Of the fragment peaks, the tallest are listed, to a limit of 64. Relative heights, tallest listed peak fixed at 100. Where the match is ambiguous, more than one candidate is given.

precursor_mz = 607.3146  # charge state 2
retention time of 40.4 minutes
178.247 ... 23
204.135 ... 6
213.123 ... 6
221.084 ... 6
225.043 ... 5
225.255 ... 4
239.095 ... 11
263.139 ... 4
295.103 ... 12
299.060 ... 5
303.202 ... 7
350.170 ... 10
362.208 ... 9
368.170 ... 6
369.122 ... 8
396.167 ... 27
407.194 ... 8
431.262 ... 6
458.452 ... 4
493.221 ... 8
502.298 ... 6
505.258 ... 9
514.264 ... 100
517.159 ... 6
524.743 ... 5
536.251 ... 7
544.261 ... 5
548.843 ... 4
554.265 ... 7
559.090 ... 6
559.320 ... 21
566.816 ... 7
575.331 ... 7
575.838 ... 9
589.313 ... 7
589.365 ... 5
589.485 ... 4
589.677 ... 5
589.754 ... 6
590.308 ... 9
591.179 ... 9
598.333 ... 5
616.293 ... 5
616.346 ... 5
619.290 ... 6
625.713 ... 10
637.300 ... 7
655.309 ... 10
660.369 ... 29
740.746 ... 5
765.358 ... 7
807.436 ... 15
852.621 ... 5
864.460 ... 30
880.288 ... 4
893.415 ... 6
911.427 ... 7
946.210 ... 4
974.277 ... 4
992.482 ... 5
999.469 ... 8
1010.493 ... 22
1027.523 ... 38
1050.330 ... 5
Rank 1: SVYGFTGAQVGK
Assignment confidence: 99%
Close rivals: none found
Mods: none
Calculated monoisotopic mass: 1212.6139 Da
Precursor mass error: +0.6 ppm
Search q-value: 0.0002
Order taken from the database: S1-V2, G11-K12
Assigned peaks: 204.135 [y(2) +GK]; 303.202 [y(3) +V]; 431.262 [y(4) +Q]; 502.298 [y(5) +A]; 559.320 [y(6) +G]; 660.369 [y(7) +T]; 807.436 [y(8) +F]; 864.460 [y(9) +G]; 1027.523 [y(10) +Y]; 514.264 [y(10)^2]; 350.170 [b(3) +SVY]; 407.194 [b(4) +G]; 554.265 [b(5) +F]; 655.309 [b(6) +T]; 911.427 [b(9) +GAQ]; 1010.493 [b(10) +V]; 505.258 [y(10)-18^2]; 536.251 [b(5)-18]; 637.300 [b(6)-18]; 765.358 [b(8)-18]; 893.415 [b(9)-18]; 992.482 [b(10)-18]; 263.139 [int(VY)]

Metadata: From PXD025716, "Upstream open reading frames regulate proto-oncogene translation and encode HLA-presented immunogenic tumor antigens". Sample: Homo sapiens. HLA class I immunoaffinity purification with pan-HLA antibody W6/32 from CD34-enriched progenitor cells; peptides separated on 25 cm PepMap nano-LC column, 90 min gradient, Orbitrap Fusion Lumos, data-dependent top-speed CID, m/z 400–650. The peptides were not produced by a protease digestion step. MS2 fragmentation method: CID.